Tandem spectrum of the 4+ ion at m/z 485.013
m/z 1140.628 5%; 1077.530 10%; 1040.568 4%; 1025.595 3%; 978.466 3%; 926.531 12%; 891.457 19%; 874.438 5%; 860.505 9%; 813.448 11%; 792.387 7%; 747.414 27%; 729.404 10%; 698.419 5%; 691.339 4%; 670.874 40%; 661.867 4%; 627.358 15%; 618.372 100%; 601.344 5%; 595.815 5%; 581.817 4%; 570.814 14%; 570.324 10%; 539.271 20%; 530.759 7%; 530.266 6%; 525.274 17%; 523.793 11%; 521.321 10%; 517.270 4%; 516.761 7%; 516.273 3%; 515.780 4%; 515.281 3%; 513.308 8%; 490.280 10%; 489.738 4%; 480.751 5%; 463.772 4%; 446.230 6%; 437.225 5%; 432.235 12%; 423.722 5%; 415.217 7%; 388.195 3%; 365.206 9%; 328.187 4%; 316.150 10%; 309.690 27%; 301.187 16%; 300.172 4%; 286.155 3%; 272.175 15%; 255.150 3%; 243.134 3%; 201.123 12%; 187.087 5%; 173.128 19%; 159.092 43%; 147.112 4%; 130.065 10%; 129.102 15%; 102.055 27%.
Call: KFKDGDTVWIEPFRAK
Certainty: 99%
Matched intensity: 62% | Species: Akkermansia muciniphila | Measured neutral mass: 1936.023 Da
Peaks accounted for:
m/z 618.372: y5
m/z 159.092: imm W
m/z 747.414: y6
m/z 309.690: y5^2
m/z 102.055: imm E
m/z 539.271: b9^2
m/z 891.457: b8
m/z 129.102: y1-18
m/z 272.175: internal-WI-28
m/z 201.123: y2-17
m/z 523.793: y8^2
m/z 521.321: y4
m/z 316.150: internal-DTV
m/z 729.404: y6-18
m/z 1077.530: b9
m/z 860.505: y7
m/z 365.206: y6-18^2
m/z 530.759: b9-17^2
m/z 792.387: b7
m/z 446.230: b8^2
m/z 530.266: b9-18^2
m/z 601.344: y5-17
m/z 437.225: b8-18^2
m/z 874.438: b8-17
m/z 480.751: parent-17^4
m/z 595.815: b10^2
m/z 147.112: y1
m/z 300.172: internal-WI
m/z 691.339: b6
m/z 515.780: y8-17^2+i
m/z 286.155: internal-VW
m/z 515.281: y8-17^2
m/z 243.134: internal-IE
Further peaks fit a co-eluting peptide: ISLDVLDKPATPGK, charge 3, m/z 485.28; its peaks: y3 301.187, y6 570.324, y7 698.419, y8 813.448, y9 926.531, y10 1025.595, y11 1140.628

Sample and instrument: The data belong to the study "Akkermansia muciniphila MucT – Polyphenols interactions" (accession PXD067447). Organism(s): Akkermansia muciniphila ATCC BAA-835. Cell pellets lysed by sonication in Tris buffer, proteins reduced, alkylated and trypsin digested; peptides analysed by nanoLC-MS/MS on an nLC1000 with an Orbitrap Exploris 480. Conditions of this sample: strain: MucT (ATCC BAA-835); material: cells; medium: basal medium; treatment: vehicle control; time: 12 h. enzyme=trypsin. The instrument in this experiment was Orbitrap Exploris 480; ions were fragmented by HCD.